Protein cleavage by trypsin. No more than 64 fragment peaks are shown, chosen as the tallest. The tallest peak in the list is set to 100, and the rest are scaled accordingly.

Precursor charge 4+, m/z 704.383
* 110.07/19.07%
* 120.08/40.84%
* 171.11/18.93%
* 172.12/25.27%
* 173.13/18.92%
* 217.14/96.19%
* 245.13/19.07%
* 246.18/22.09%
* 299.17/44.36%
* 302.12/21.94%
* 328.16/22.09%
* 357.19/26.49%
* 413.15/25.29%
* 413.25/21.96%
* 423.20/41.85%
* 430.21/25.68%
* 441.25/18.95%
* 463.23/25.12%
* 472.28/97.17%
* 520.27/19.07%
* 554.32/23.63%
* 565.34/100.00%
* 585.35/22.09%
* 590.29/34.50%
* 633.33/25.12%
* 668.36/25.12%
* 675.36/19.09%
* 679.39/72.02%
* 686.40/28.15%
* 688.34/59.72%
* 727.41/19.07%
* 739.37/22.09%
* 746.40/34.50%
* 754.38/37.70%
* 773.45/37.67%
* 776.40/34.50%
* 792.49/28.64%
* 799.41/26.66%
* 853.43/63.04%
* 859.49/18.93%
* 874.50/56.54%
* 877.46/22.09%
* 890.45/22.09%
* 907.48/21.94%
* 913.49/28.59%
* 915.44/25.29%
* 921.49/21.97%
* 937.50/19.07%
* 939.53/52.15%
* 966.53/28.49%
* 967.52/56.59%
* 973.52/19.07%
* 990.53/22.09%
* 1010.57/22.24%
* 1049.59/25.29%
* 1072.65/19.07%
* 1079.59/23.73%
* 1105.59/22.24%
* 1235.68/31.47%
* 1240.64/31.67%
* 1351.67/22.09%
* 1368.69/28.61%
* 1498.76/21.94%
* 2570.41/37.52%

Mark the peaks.
472.28: y4, 217.14: a2, 874.50: y8, 423.20: internal GLDH, 773.45: y7, 2570.41: y23, 1235.68: y11, 686.40: y6, 430.21: b8-H2O++, 463.23: internal LDHP, 246.18: y2, 585.35: y5, 877.46: b8, 990.53: b9, 921.49: b16++, 110.07: immonium H, 245.13: b2, 973.52: y9, 1072.65: y10

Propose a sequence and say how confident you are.
MIGLDHPLIPVQHQYVVTSTIPEVK 99%

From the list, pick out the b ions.
b2, b8, b9 and b16.